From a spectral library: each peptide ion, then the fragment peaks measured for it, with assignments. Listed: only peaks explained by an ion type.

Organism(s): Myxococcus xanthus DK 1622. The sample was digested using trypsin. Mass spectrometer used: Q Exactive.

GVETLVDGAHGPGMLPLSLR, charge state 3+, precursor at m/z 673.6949
m/z 155.081; RelativeIntensity 111; ion int. GP
m/z 157.097; RelativeIntensity 758; ion b2
m/z 175.119; RelativeIntensity 409; ion y1
m/z 183.149; RelativeIntensity 114; ion int. LP-28
m/z 187.144; RelativeIntensity 137; ion int. TL-28
m/z 201.124; RelativeIntensity 147; ion int. LS
m/z 211.144; RelativeIntensity 111; ion int. LP
m/z 213.087; RelativeIntensity 272; ion int. ET-18
m/z 215.139; RelativeIntensity 160; ion int. TL
m/z 231.097; RelativeIntensity 130; ion int. ET
m/z 266.125; RelativeIntensity 124; ion int. GAH
m/z 286.141; RelativeIntensity 149; ion b3
m/z 293.189; RelativeIntensity 148; ion y5(2+)
m/z 323.146; RelativeIntensity 90; ion int. GAHG
m/z 369.178; RelativeIntensity 212; ion b4-18
m/z 375.236; RelativeIntensity 100; ion y3
m/z 381.153; RelativeIntensity 95; ion int. DGAH
m/z 387.186; RelativeIntensity 111; ion b4
m/z 482.261; RelativeIntensity 151; ion b5-18
m/z 585.372; RelativeIntensity 743; ion y5
m/z 589.330; RelativeIntensity 547; ion y11(2+)
m/z 653.360; RelativeIntensity 390; ion y13(2+)
m/z 698.458; RelativeIntensity 173; ion y6
m/z 710.871; RelativeIntensity 490; ion y14(2+)
m/z 751.404; RelativeIntensity 145; ion y15-18(2+)
m/z 760.406; RelativeIntensity 727; ion y15(2+)
m/z 816.948; RelativeIntensity 337; ion y16(2+)
m/z 858.463; RelativeIntensity 83; ion y17-18(2+)
m/z 867.472; RelativeIntensity 317; ion y17(2+)
m/z 922.988; RelativeIntensity 123; ion b19(2+)
m/z 923.483; RelativeIntensity 190; ion y18-17(2+)
m/z 931.993; RelativeIntensity 266; ion y18(2+)
m/z 983.571; RelativeIntensity 714; ion y9
m/z 1040.592; RelativeIntensity 999; ion y10
m/z 1177.648; RelativeIntensity 176; ion y11
m/z 1420.746; RelativeIntensity 77; ion y14
Confidence: almost certain

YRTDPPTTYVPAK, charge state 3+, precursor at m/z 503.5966
m/z 129.103; RelativeIntensity 251; ion y1-18
m/z 130.086; RelativeIntensity 144; ion y1-17
m/z 136.076; RelativeIntensity 235; ion immonium Y
m/z 141.103; RelativeIntensity 52; ion int. PA-28
m/z 147.113; RelativeIntensity 237; ion y1
m/z 169.097; RelativeIntensity 83; ion int. PA
m/z 195.113; RelativeIntensity 30; ion int. PP
m/z 201.124; RelativeIntensity 13; ion y2-17
m/z 218.150; RelativeIntensity 76; ion y2
m/z 237.124; RelativeIntensity 45; ion int. TY-28
m/z 265.119; RelativeIntensity 38; ion int. TY
m/z 268.628; RelativeIntensity 70; ion b4(2+)
m/z 297.193; RelativeIntensity 40; ion y3-18
m/z 303.144; RelativeIntensity 45; ion b2-17
m/z 315.203; RelativeIntensity 661; ion y3
m/z 317.154; RelativeIntensity 101; ion b5(2+)
m/z 320.172; RelativeIntensity 38; ion b2
m/z 365.681; RelativeIntensity 42; ion b6(2+)
m/z 414.271; RelativeIntensity 100; ion y4
m/z 457.723; RelativeIntensity 56; ion b8-18(2+)
m/z 478.265; RelativeIntensity 132; ion y9-18(2+)
m/z 497.589; RelativeIntensity 27; ion precursor-18(3+)
m/z 518.236; RelativeIntensity 50; ion b4-18
m/z 536.247; RelativeIntensity 999; ion b4
m/z 577.337; RelativeIntensity 67; ion y5
m/z 633.299; RelativeIntensity 284; ion b5
m/z 678.381; RelativeIntensity 94; ion y6
m/z 779.425; RelativeIntensity 68; ion y7
m/z 813.390; RelativeIntensity 15; ion b7-18
m/z 858.475; RelativeIntensity 45; ion y8-18
m/z 1077.497; RelativeIntensity 25; ion b9-18
Confidence: almost certain

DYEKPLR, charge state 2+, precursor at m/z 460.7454
m/z 70.066; RelativeIntensity 230; ion immonium P
m/z 84.045; RelativeIntensity 172; ion immonium E-18
m/z 84.082; RelativeIntensity 179; ion immonium K-17
m/z 86.097; RelativeIntensity 379; ion immonium L/I
m/z 88.040; RelativeIntensity 74; ion a1
m/z 102.056; RelativeIntensity 140; ion immonium E
m/z 112.087; RelativeIntensity 51; ion immonium R-17
m/z 136.076; RelativeIntensity 512; ion immonium Y
m/z 158.092; RelativeIntensity 92; ion y1-17
m/z 175.119; RelativeIntensity 426; ion y1
m/z 251.103; RelativeIntensity 999; ion a2
m/z 257.180; RelativeIntensity 22; ion y4(2+)
m/z 261.086; RelativeIntensity 21; ion b2-18
m/z 279.098; RelativeIntensity 209; ion b2
m/z 312.695; RelativeIntensity 110; ion y5-18(2+)
m/z 321.698; RelativeIntensity 29; ion y5(2+)
m/z 368.228; RelativeIntensity 67; ion y3-17
m/z 385.257; RelativeIntensity 671; ion y3
m/z 403.232; RelativeIntensity 206; ion y6(2+)
m/z 452.232; RelativeIntensity 91; ion precursor-17(2+)
m/z 513.351; RelativeIntensity 343; ion y4
m/z 624.384; RelativeIntensity 55; ion y5-18
m/z 625.371; RelativeIntensity 29; ion y5-17
m/z 642.395; RelativeIntensity 394; ion y5
Confidence: almost certain